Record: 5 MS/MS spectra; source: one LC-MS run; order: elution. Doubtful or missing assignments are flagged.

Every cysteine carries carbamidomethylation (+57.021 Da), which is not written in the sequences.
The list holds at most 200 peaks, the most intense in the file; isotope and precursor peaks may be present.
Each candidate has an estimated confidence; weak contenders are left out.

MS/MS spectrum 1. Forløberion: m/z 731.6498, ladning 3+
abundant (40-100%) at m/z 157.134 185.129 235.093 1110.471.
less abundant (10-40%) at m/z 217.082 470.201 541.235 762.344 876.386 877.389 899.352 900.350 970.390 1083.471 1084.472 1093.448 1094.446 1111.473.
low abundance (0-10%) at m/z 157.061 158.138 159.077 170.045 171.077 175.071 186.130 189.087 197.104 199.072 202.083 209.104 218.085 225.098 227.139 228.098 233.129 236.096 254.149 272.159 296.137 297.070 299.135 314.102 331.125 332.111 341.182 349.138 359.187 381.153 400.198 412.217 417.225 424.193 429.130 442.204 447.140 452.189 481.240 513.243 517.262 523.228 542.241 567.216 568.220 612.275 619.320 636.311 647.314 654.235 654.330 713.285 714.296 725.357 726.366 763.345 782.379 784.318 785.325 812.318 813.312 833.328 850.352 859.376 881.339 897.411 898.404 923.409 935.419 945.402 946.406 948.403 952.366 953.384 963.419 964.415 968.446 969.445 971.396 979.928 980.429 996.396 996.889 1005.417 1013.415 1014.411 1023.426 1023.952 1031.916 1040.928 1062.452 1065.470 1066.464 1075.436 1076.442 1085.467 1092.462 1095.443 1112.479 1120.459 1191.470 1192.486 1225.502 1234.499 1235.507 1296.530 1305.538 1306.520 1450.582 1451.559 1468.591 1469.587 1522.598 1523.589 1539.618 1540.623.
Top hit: LASSASHAGDADPYRTEDNSE (confidence 0.99)
Elemental formula: C88H133N27O39; Intensity explained: 67%
Peak assignments:
157.061  int(SS-H2O)
157.134  a(2)+
158.138  a(2)+ 13C
159.077  int(AS)
175.071  int(SS)
185.129  b(2)+
186.130  b(2)+ 13C
197.104  int(SH-CO)
202.083  int(NS)
209.104  int(HA)
217.082  y(2)-H2O+
218.085  y(2)-H2O+ 13C
225.098  int(SH)
235.093  y(2)+
236.096  y(2)+ 13C
254.149  b(3)-H2O+
272.159  b(3)+
296.137  int(ASH)
331.125  y(3)-H2O+
332.111  y(3)-NH3+
341.182  b(4)-H2O+
349.138  y(3)+
359.187  b(4)+
381.153  int(HAGD)
412.217  b(5)-H2O+
417.225  int(PYR)
447.140  y(4)-NH3+
517.262  b(6)+
636.311  b(7)-H2O+
647.314  int(PYRTE)
654.330  b(7)+
725.357  b(8)+
726.366  b(8)+ 13C
762.344  int(PYRTED)
763.345  int(PYRTED) 13C
782.379  b(9)+
833.328  y(7)-NH3+
850.352  y(7)+
897.411  b(10)+
968.446  b(11)+
969.445  b(11)+ 13C
979.928  b(19)++
980.429  b(19)++ 13C
996.396  y(8)-NH3+
1013.415  y(8)+
1014.411  y(8)+ 13C
1031.916  y(20)-NH3++
1065.470  b(12)-H2O+
1066.464  b(12)-H2O+ 13C
1083.471  b(12)+
1084.472  b(12)+ 13C
1085.467  b(12)+ 13C2
1092.462  y(9)-H2O+
1093.448  y(9)-NH3+
1094.446  y(9)-NH3+ 13C
1095.443  y(9)-NH3+ 13C2
1110.471  y(9)+
1111.473  y(9)+ 13C
1112.479  y(9)+ 13C2
1225.502  y(10)+
1296.530  y(11)+
1450.582  y(13)-H2O+
1451.559  y(13)-NH3+
1468.591  y(13)+
1469.587  y(13)+ 13C
1522.598  y(14)-NH3+
1523.589  y(14)-NH3+ 13C
1539.618  y(14)+
1540.623  y(14)+ 13C

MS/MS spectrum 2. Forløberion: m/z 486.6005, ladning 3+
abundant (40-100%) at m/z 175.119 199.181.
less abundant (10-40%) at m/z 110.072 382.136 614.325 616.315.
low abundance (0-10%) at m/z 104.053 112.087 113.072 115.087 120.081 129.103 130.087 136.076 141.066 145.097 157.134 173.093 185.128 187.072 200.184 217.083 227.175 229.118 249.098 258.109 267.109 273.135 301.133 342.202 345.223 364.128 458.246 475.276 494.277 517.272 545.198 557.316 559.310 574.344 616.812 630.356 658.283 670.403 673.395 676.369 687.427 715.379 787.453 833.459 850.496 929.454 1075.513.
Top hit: LIDEHYLVGSRR (confidence 0.70); else LLDEHYLVGSRR (confidence 0.30)
Peak assignments for the leading candidate:
110.072  imm(H)
112.087  imm(R-NH3)
136.076  imm(Y)
175.119  y(1)+
199.181  a(2)+
200.184  a(2)+ 13C
227.175  b(2)+
229.118  int(ID)
249.098  int(EH-H2O)
267.109  int(EH)
273.135  int(HY-CO)
301.133  int(HY)
342.202  b(3)+
364.128  int(DEH-H2O)
382.136  int(DEH)
458.246  y(4)-NH3+
475.276  y(4)+
494.277  y(8)++
545.198  int(DEHY)
557.316  y(5)-NH3+
574.344  y(5)+
616.315  y(10)++
616.812  y(10)++ 13C
670.403  y(6)-NH3+
687.427  y(6)+
833.459  y(7)-NH3+
850.496  y(7)+

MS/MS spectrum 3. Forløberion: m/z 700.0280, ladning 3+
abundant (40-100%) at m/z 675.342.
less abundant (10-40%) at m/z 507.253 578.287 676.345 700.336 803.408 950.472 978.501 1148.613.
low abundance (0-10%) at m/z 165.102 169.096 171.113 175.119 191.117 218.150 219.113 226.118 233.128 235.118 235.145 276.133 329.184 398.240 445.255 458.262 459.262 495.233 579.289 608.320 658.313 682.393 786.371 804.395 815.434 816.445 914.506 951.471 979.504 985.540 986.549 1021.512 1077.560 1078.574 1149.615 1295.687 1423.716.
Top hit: YPPHLPTTAVAFQPAGSSTR (confidence 0.99)
Elemental formula: C95H144N26O28; Intensity explained: 75%
Peak assignments:
169.096  int(PA)
171.113  int(AV)
175.119  y(1)+
191.117  int(AF-CO)
219.113  int(AF)
226.118  int(QP)
233.128  a(2)+
235.118  int(PH)
276.133  int(FQ)
445.255  int(PPHL)
495.233  b(4)+
507.253  y(5)+
578.287  y(6)+
579.289  y(6)+ 13C
608.320  b(5)+
658.313  y(7)-NH3+
675.342  y(7)+
676.345  y(7)+ 13C
786.371  y(8)-NH3+
803.408  y(8)+
950.472  y(9)+
951.471  y(9)+ 13C
978.501  b(9)+
979.504  b(9)+ 13C
1021.512  y(10)+
1077.560  b(10)+
1148.613  b(11)+
1149.615  b(11)+ 13C
1295.687  b(12)+
1423.716  b(13)+

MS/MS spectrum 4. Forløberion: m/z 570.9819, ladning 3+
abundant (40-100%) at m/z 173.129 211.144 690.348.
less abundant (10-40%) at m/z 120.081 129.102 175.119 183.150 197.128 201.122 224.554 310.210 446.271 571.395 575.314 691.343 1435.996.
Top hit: SIPLVEPTALDEGTLR (confidence 0.90)
Elemental formula: C75H127N19O26; Intensity explained: 61%
Peak assignments:
173.129  a(2)+
175.119  y(1)+
183.150  int(IP-CO)
201.122  b(2)+
211.144  int(IP)
310.210  int(PLV)
446.271  y(4)+
575.314  y(5)+

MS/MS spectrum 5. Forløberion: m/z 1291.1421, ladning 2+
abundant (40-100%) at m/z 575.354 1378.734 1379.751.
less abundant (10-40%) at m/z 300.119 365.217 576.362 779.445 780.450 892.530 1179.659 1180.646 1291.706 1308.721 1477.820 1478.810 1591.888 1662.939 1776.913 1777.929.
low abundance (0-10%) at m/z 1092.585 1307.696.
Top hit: STEASDDVDALVAQSAEIGFPLFAK (confidence 0.90)
Elemental formula: C114H177N27O41; Intensity explained: 58%
Peak assignments:
300.119  b(3)-H2O+
365.217  y(3)+
575.354  y(5)+
576.362  y(5)+ 13C
779.445  y(7)+
780.450  y(7)+ 13C
892.530  y(8)+
1307.696  y(12)+
1378.734  y(13)+
1477.820  y(14)+

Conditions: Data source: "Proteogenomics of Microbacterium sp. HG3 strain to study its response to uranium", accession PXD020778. Sample from Microbacterium sp. Sample conditions: strain: HG3. Digest: trypsin. Mass spectrometer used: Q Exactive HF.